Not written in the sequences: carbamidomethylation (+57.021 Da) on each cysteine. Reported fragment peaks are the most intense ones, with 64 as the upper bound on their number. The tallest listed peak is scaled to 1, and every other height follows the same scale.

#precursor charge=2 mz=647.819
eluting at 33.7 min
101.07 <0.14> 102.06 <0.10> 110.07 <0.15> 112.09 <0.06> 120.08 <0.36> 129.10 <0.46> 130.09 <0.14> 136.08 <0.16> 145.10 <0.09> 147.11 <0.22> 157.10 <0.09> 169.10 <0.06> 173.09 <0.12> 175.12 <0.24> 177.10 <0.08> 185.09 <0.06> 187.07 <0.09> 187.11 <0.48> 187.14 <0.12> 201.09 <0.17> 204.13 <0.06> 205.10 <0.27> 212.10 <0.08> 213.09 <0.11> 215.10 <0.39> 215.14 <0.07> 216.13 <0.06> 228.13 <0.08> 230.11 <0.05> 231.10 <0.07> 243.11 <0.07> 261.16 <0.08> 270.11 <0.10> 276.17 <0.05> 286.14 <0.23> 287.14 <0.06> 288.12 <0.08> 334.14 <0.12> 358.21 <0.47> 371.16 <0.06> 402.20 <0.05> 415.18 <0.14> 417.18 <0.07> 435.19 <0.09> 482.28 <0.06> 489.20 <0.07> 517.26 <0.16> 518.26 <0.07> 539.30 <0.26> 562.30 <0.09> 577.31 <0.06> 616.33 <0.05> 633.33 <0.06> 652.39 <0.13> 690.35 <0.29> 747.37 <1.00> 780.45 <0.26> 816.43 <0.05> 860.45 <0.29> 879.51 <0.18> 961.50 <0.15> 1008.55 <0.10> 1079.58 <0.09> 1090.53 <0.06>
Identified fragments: 101.07 = immonium Q; 102.06 = immonium E; 112.09 = immonium R-NH3; 120.08 = immonium F; 175.12 = y1; 177.10 = a2; 205.10 = b2; 212.10 = internal-ASA-H2O; 228.13 = internal-LGG; 230.11 = internal-ASA; 270.11 = internal-GET-H2O; 276.17 = y2; 288.12 = internal-GET; 334.14 = b3; 417.18 = b4-H2O; 435.19 = b4; 562.30 = y5; 633.33 = y6; 690.35 = y7; 747.37 = y8; 860.45 = y9; 961.50 = y10; 1090.53 = y11
Top candidate: FGETLGGASAQTR
Reliability: very strong
Competing matches: none
Bond coverage: 9 of 12
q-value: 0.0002
Protein: Histidine kinase (NITMOv2_2557, A0A0K2GDE2)
Position in protein: 342-354
Species: Nitrospira moscoviensis
Neutral mass: 1293.623 Da
Probably co-isolated: DVAEVQIGHAVR (2+, m/z 647.35): 215.10 = b2; 286.14 = b3; 415.18 = b4; 482.28 = y4; 539.30 = y5; 652.39 = y6; 780.45 = y7; 879.51 = y8; 1008.55 = y9

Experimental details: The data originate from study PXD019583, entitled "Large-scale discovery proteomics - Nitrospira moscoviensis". Sampled organism(s): Nitrospira moscoviensis. Sample conditions: run type: fraction series; strain: M-1; genome: NZ_CP011801.1; material: cells; medium: NOB mineral salts medium with nitrite; setting: membrane bioreactor, steady state; extract: soluble protein fraction, high pH reversed-phase fractionated; fraction: high pH fraction 3. Digestion was done with trypsin. The instrument was Q Exactive.